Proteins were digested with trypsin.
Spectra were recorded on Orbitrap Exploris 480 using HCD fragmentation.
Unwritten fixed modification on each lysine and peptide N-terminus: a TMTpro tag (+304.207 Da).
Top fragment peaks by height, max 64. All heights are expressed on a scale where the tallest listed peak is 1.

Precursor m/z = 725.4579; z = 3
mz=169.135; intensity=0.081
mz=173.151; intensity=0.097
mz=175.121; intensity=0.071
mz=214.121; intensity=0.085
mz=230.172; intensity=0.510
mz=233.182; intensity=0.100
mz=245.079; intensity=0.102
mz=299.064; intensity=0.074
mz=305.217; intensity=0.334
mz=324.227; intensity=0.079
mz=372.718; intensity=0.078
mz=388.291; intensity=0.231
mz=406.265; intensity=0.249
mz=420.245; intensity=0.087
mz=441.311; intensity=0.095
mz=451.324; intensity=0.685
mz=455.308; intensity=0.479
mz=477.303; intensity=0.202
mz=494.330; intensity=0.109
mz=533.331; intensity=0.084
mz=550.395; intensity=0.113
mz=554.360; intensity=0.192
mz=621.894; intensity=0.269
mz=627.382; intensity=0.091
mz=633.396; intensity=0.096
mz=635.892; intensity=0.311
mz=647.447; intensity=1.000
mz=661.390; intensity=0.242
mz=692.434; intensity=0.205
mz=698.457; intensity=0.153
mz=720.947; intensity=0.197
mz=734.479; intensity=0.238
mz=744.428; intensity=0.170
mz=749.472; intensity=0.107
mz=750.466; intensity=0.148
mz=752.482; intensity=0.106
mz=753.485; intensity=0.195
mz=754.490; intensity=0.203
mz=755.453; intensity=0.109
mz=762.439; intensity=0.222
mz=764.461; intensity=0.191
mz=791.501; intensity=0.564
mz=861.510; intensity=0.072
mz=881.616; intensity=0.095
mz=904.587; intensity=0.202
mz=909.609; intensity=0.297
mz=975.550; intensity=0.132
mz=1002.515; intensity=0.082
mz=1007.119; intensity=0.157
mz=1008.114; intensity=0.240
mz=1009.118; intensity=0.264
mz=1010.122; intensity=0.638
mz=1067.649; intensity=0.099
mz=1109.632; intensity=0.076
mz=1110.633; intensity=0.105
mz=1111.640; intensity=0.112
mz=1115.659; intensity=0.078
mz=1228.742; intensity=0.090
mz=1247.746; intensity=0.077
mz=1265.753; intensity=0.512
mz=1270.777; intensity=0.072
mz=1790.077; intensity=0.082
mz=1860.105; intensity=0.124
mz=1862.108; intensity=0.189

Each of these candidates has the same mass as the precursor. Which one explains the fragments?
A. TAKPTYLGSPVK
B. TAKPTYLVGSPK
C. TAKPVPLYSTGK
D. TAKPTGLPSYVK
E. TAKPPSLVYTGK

(A)
b and y ion matches: 19 for A, 13 for B, 6 for C, 9 for D and 6 for E.

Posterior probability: 0.99
Assignments: 305.22 = tag ion | 324.23 = y3++ | 406.27 = b1 | 451.32 = y1 | 455.31 = b3++ | 477.30 = b2 | 550.40 = y2 | 554.36 = b5++ | 627.38 = b6-NH3++ | 635.89 = b6++ | 647.45 = y3 | 692.43 = b7++ | 720.95 = b8++ | 734.48 = y4 | 755.45 = b9-H2O++ | 764.46 = b9++ | 791.50 = y5 | 881.62 = a3 | 904.59 = y6 | 909.61 = b3 | 1067.65 = y7 | 1247.75 = y9-H2O | 1265.75 = y9 | 1270.78 = b6